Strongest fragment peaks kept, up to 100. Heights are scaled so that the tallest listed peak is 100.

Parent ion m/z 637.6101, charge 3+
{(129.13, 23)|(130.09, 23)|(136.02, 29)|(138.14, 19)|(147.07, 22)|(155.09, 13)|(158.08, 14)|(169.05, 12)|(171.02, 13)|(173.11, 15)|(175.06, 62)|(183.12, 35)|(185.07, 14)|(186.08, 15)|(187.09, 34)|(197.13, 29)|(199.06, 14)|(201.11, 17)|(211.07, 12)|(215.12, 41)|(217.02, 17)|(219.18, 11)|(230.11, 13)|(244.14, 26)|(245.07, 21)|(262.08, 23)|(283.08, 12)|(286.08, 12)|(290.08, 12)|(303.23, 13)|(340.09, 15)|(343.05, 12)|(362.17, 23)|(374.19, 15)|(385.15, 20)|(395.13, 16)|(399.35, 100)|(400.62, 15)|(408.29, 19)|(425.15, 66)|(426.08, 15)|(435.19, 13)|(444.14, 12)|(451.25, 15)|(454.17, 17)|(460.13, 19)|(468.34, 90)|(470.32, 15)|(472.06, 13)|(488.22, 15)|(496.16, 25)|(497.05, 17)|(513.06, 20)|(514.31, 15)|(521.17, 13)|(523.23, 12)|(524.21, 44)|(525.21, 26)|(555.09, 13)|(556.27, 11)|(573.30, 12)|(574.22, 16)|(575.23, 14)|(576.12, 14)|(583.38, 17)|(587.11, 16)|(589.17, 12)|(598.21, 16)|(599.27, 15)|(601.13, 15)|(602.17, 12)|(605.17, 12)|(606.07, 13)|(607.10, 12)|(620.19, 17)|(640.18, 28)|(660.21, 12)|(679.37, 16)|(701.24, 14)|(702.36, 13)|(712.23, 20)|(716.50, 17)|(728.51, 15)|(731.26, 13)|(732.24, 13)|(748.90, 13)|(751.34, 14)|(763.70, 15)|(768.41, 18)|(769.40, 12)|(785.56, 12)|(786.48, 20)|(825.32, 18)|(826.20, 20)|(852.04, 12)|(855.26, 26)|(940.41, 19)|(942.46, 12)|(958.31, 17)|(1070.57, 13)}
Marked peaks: 136.02 -> imm Y, 158.08 -> y(1)-NH3, 175.06 -> y(1), 215.12 -> a(2), 262.08 -> y(2), 340.09 -> b(3)-H2O, 425.15 -> y(3), 426.08 -> y(3) isotope, 496.16 -> b(4)-H2O, 523.23 -> b(9)-H3PO4++, 524.21 -> y(4), 605.17 -> p-H3PO4+++, 768.41 -> y(6) or y(12)-H2O++, 825.32 -> b(13)++, 855.26 -> y(7)
ID: ELDRFS[+79.9663]LDSEDVYSR (confidence 75%); or ELDRFSLDS[+79.9663]EDVYSR (confidence 25%)
These differ only in where the modification sits.
From protein: SH3 and multiple ankyrin repeat domains protein 2 (Shank2, Q9QX74)
Protein's organism: Rattus norvegicus
Observed mass: 1909.808 Da

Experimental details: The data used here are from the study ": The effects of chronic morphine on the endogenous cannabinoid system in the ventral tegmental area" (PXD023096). The sample was sourced from Rattus norvegicus. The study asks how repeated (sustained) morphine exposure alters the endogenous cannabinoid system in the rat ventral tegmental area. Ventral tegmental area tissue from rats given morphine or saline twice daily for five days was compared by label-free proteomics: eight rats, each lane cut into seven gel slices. Instrument | Orbitrap Fusion Lumos. MS2 resolution: low (0.5 m/z tolerance).